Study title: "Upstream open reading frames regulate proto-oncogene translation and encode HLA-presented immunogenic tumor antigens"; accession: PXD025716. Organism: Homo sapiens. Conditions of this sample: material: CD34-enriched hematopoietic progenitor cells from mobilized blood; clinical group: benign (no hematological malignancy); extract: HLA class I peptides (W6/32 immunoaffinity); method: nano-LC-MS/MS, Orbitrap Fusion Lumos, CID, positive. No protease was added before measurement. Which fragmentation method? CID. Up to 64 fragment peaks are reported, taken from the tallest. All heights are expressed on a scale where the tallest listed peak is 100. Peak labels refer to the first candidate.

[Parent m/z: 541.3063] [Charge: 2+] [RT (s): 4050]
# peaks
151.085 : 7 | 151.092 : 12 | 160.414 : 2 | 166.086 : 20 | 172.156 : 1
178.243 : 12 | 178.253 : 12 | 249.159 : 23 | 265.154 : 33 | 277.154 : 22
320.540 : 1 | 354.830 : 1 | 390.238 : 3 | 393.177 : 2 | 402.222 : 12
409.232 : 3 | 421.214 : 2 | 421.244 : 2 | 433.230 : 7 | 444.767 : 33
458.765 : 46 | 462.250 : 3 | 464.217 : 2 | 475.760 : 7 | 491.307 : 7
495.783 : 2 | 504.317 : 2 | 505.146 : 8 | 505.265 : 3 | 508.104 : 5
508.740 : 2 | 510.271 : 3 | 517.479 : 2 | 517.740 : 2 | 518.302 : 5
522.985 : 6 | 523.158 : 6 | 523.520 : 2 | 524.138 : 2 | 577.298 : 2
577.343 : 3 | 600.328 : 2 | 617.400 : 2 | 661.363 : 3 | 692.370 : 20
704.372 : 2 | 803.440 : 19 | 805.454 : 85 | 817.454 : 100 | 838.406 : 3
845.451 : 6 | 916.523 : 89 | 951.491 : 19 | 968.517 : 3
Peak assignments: 166.09 is y1 | 265.15 is y2 | 421.24 is y4 | 577.34 is y5 | 692.37 is y6 | 805.45 is y7 | 968.52 is y8 | 277.15 is b2 | 390.24 is b3 | 505.27 is b4 | 661.36 is b5 | 817.45 is b7 | 409.23 is b7²⁺ | 916.52 is b8 | 458.77 is b8²⁺ | 951.49 is y8-NH3 | 475.76 is y8-H2O²⁺ | 249.16 is a2
Suggested sequence: IYIDRGVVF (almost certain)
Molecular formula: C52H80N12O13
Calculated monoisotopic mass: 1080.5968 Da
Precursor mass error: +1.2 ppm
Measured neutral mass: 1080.598 Da
Residues the ladder does not order: G6-V7